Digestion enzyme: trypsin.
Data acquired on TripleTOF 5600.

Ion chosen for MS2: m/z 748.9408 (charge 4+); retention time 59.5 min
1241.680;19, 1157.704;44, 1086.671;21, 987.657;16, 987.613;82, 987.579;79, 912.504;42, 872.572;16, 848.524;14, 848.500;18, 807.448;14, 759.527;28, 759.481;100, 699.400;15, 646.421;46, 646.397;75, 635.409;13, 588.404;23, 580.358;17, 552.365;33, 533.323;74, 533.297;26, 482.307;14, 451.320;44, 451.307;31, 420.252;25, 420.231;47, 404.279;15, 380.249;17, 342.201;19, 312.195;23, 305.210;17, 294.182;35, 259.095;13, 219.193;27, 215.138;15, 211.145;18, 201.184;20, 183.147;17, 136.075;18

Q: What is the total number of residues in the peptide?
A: 23 residues.

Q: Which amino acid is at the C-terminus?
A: Lysine, i.e. K.

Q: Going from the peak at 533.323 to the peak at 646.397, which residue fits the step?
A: gap=113.074; residue=leucine or isoleucine (L/I); residue mass=113.084

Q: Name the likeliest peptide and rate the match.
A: (itraq8)-DILLLDVAPLTLGIETVGGVM(ox)TK(itraq8) [99%]

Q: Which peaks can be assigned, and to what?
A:
- b4, 759.481
- b6, 987.613
- b3, 646.397
- b2, 533.323
- b8, 1157.704
- y1, 451.320
- y6, 912.504
- y2, 552.365
- b7, 1086.671
- LLD internal, 342.201
- y9, 1241.680
- PL internal, 211.145
- PL-CO internal, 183.147
- cleaved tag, 305.210
- b5, 872.572
- y3, 699.400
- LT internal, 215.138

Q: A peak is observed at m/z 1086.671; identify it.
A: m/z 1086.671 is labelled b7, which refers to the first 7 residues (DILLLDV), charge 1+.

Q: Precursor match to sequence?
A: The deviation from the calculated m/z of 748.9421 is -1.7 ppm.

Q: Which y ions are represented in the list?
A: y1, y2, y3, y6 and y9.

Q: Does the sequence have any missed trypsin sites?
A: No, none.